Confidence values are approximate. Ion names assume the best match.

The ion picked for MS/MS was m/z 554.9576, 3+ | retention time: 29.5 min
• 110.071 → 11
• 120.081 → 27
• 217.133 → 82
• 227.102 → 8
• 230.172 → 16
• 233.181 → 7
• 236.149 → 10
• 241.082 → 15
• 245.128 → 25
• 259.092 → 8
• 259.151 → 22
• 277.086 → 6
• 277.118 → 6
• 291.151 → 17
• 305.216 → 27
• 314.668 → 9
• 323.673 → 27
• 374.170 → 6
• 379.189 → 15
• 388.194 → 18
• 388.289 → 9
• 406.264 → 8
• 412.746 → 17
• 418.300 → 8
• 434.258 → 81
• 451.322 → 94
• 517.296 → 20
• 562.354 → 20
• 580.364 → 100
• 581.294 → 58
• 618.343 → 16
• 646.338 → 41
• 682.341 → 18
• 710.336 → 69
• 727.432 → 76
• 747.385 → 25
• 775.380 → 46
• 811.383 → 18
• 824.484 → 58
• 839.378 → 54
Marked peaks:
* 120.08 = F immonium
* 217.13 = internal PF-CO
* 227.10 = internal EP
* 241.08 = internal EE-H2O
* 245.13 = internal PF
* 259.09 = internal EE
* 277.09 = internal M(+15.99)E
* 277.12 = internal FE
* 305.22 = cleaved tag
* 374.17 = internal EPF
* 406.26 = a1
* 412.75 = y4²⁺
* 434.26 = b1
* 451.32 = y1
* 517.30 = b2-CH4SO
* 562.35 = y2-H2O
* 580.36 = y2
* 581.29 = b2
* 646.34 = b3-CH4SO
* 682.34 = a3
* 710.34 = b3
* 727.43 = y3
* 775.38 = b4-CH4SO
* 811.38 = a4
* 824.48 = y4
* 839.38 = b4
First choice: (+304.21)-EM(+15.99)EEPFEK(+304.21) [0.99]
Elemental formula: C61[13C]14H117N11[15N]4O24S
Monoisotopic mass: 1661.8468 Da
Precursor error: +2.5 ppm
Explained intensity: 83%
Bonds covered: 7 of 7
Species: Homo sapiens

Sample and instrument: The material is from Homo sapiens. Sample details: material: cells. Digestion of the proteins employed trypsin. These are HCD spectra.